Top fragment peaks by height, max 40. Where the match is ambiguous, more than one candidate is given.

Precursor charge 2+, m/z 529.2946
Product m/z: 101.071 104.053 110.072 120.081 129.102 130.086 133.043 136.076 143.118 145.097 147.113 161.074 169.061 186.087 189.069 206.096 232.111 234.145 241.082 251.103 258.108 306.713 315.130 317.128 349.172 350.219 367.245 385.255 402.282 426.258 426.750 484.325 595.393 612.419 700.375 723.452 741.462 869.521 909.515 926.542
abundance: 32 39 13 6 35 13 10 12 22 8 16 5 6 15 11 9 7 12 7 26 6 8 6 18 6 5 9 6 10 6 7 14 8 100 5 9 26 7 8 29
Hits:
1) MGQEPIRVK	high
Modified residues: none | Formula: C45H80N14O13S | Calculated mass: 1056.5750 Da | Error: -0.3 ppm | Cleavages seen: 6 of 8 | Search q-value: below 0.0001 | Protein: Myosin XVB (Myo15b, I7HPW8) | Location: 1980-1988 | Taxon: Mus musculus | Measured neutral mass: 1056.575 Da | Stretches of unproven order: P5-I6, R7-V8
Annotation:
101.071: Q immonium
104.053: M immonium
129.102: y_1-H2O+
130.086: y_1-NH3+
147.113: y_1+
161.074: a_2+
186.087: internal GQ
189.069: b_2+
258.108: internal QE
306.713: y_5++
315.130: internal GQE
317.128: b_3+
367.245: internal PIR
385.255: y_3-NH3+
402.282: y_3+
426.258: y_7-H2O++
426.750: y_7-NH3++
595.393: y_5-NH3+
612.419: y_5+
723.452: y_6-H2O+
741.462: y_6+
869.521: y_7+
909.515: y_8-NH3+
926.542: y_8+

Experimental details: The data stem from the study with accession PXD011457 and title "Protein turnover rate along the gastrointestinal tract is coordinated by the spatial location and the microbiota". The analysed material came from Mus musculus. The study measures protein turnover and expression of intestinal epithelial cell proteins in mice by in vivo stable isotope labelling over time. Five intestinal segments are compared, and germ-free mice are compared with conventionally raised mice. Sample details: fraction: SAX fraction pH 11. The proteins underwent trypsin digestion. Fragmentation technique: HCD.